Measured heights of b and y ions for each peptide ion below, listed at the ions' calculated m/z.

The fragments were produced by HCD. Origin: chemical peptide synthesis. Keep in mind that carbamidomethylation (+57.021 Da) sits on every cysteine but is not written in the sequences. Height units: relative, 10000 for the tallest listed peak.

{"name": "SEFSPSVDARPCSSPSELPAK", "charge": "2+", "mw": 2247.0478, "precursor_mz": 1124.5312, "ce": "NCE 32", "moz": [147.1128, 217.0819, 218.1499, 315.2027, 364.1503, 428.2867, 451.1823, 557.3293, 700.3536, 741.4141, 828.4462, 849.3625, 899.4436, 910.8914, 942.9597, 967.4335, 1016.4938, 1076.5007, 1172.5616, 1173.5535, 1328.6627, 1399.6998, 1420.6162, 1507.6482, 1514.7268, 1691.7330, 1700.8273, 1797.8800, 1820.7755, 1933.8596], "rel_int": [1899, 1500, 1100, 10000, 1300, 2100, 600, 200, 900, 500, 200, 500, 1500, 500, 600, 100, 900, 700, 700, 300, 200, 1200, 200, 800, 500, 200, 100, 500, 2000, 2000], "annotation": ["y1", "b2", "y2", "y3", "b3", "y4", "b4", "y5", "y13 2+", "y7", "y8", "b8", "y17 2+", "b17 2+", "y18 2+", "b18 2+", "y19 2+", "b10", "y11", "b11", "y12", "y13", "b13", "b14", "y14", "b16", "y16", "y17", "b17", "b18"]}

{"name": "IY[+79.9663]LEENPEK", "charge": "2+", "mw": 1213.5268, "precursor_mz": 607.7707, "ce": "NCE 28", "moz": [147.1128, 276.1554, 357.1210, 373.2082, 470.2051, 487.2511, 551.2286, 599.2477, 616.2937, 728.2902, 745.3363, 842.3332, 858.4203, 1101.4500], "rel_int": [2500, 200, 8501, 3101, 2000, 1400, 700, 2000, 1899, 700, 3101, 1801, 10000, 7500], "annotation": ["y1", "y2", "b2", "y3", "b3", "y4", "y8 2+", "b4", "y5", "b5", "y6", "b6", "y7", "y8"]}

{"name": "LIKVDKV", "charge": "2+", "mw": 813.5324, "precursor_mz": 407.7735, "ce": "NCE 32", "moz": [118.0863, 227.1754, 246.1812, 294.6894, 349.2340, 351.2314, 355.2704, 361.2082, 454.3388, 460.2766, 569.3657, 588.3715, 697.4607, 701.4556], "rel_int": [1000, 1200, 2200, 1500, 100, 1100, 200, 3999, 1100, 3201, 700, 10000, 300, 2200], "annotation": ["y1", "b2", "y2", "y5 2+", "b6 2+", "y6 2+", "b3", "y3", "b4", "y4", "b5", "y5", "b6", "y6"]}

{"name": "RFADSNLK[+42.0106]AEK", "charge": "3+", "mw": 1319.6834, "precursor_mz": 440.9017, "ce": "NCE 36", "moz": [147.1128, 259.1526, 276.1554, 304.1768, 347.1925, 375.2139, 490.2408, 517.2980, 577.2729, 630.3821, 691.3158, 804.3999], "rel_int": [9302, 1801, 900, 2600, 5200, 3401, 10000, 6499, 3201, 2200, 6401, 6001], "annotation": ["y1", "y4 2+", "y2", "b2", "y3", "b3", "b4", "y4", "b5", "y5", "b6", "b7"]}

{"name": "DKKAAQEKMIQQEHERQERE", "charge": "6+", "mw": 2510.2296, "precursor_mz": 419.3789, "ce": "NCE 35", "moz": [148.0604, 186.6157, 222.1343, 244.1292, 257.6528, 300.5030, 304.1616, 321.6821, 328.4933, 344.1832, 359.1855, 371.5075, 372.2242, 381.8779, 386.2034, 423.7068, 424.5641, 433.2041, 443.2613, 450.2509, 456.8799, 467.2502, 492.2363, 494.5746, 514.2984, 515.7711, 538.2547, 556.7576, 561.2627, 572.3132, 580.9531, 620.7869, 623.9672, 636.3425, 642.3569, 684.8162, 717.3638, 741.3582, 771.3995, 806.8785, 870.9260], "rel_int": [700, 100, 400, 1300, 600, 200, 1801, 400, 2600, 500, 3701, 100, 500, 500, 900, 6401, 500, 600, 900, 1700, 500, 300, 10000, 1200, 500, 800, 700, 3899, 700, 400, 300, 5698, 200, 200, 300, 5098, 200, 2000, 500, 1000, 200], "annotation": ["y1", "b3 2+", "b4 2+", "b2", "b5 2+", "b8 3+", "y2", "b6 2+", "y7 3+", "b9 3+", "y5 2+", "y8 3+", "b3", "b10 3+", "b7 2+", "y6 2+", "b11 3+", "y3", "b4", "b8 2+", "y10 3+", "b12 3+", "y7 2+", "y11 3+", "b5", "b9 2+", "y12 3+", "y8 2+", "y4", "b10 2+", "y13 3+", "y9 2+", "y14 3+", "b11 2+", "b6", "y10 2+", "y5", "y11 2+", "b7", "y12 2+", "y13 2+"]}

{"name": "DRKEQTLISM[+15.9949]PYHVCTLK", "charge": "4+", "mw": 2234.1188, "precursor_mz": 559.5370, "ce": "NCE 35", "moz": [147.1128, 260.1969, 265.1401, 272.1353, 329.1694, 361.2445, 379.2049, 379.6932, 400.2303, 436.2352, 455.5616, 460.7366, 492.7773, 509.2629, 521.2752, 529.2729, 536.2933, 572.2909, 582.7806, 609.8110, 620.3436, 626.2966, 657.3315, 658.3373, 682.8387, 739.3807, 739.8690, 757.4025, 789.9045, 857.9327, 871.4632, 920.4658, 1017.5186], "rel_int": [10000, 2142, 714, 1666, 1190, 1071, 2262, 2262, 1904, 3809, 238, 476, 1904, 6665, 3691, 1786, 1666, 357, 1428, 1548, 3333, 4644, 2142, 1071, 3452, 1190, 952, 4167, 357, 357, 1428, 714, 4404], "annotation": ["y1", "y2", "b4 2+", "b2", "b5 2+", "y3", "y6 2+", "b6 2+", "b3", "b7 2+", "y11 3+", "y7 2+", "b8 2+", "y8 2+", "y4", "b4", "b9 2+", "b14 3+", "y9 2+", "b10 2+", "y5", "y10 2+", "b5", "b11 2+", "y11 2+", "y12 2+", "b12 2+", "y6", "y13 2+", "b14 2+", "b7", "y7", "y8"]}

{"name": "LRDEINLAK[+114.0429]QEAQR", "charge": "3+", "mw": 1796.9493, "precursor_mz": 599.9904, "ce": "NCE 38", "moz": [175.1190, 257.6346, 270.1924, 303.1775, 314.1767, 371.1981, 374.2146, 385.2194, 427.7402, 437.2305, 503.2572, 514.2620, 529.2911, 627.3461, 631.3158, 741.3890, 812.4261, 854.4730, 873.4537, 925.5101, 944.4908, 1057.5748, 1171.6178], "rel_int": [2100, 100, 300, 800, 400, 900, 2800, 400, 300, 500, 4399, 3799, 200, 2500, 7700, 10000, 200, 2400, 5400, 3000, 3201, 500, 200], "annotation": ["y1", "b4 2+", "b2", "y2", "b5 2+", "b6 2+", "y3", "b3", "b7 2+", "y6 2+", "y4", "b4", "y8 2+", "b5", "y5", "b6", "b13 2+", "b7", "y6", "b8", "y7", "y8", "y9"]}